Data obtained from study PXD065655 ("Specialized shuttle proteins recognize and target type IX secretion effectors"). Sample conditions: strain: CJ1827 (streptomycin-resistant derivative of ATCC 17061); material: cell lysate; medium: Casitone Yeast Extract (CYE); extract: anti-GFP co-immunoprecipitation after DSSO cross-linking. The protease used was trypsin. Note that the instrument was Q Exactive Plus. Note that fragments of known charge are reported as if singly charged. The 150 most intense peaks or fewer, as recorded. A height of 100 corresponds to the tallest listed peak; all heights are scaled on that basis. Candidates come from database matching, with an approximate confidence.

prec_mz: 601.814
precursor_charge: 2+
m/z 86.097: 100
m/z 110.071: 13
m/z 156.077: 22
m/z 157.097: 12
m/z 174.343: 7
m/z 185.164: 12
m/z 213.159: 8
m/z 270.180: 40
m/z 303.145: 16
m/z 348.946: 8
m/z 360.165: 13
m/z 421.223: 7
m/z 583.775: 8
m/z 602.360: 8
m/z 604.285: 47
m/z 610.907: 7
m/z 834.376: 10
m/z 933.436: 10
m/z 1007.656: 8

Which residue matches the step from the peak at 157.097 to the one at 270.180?
A gap of 113.083 fits leucine or isoleucine (L/I), residue mass 113.084.

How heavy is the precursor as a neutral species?
Computed: 1201.613 Da. Method: (m/z − 1.00728) × 2.

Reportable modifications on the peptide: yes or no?
No, nothing to report.

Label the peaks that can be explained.
y1 +H (156.077), y2 +F (303.145), y3 +G (360.165), y5 +PF (604.285), y7 +ET (834.376), y8 +V (933.436), b2 +VG (157.097), b3 +L (270.180), int LV-CO (185.164), int LV (213.159), Imm-L/I (86.097), Imm-H (110.071)

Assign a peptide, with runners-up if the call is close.
VGLVETPFGFH (99%)

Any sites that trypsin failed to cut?
Missed sites: 0.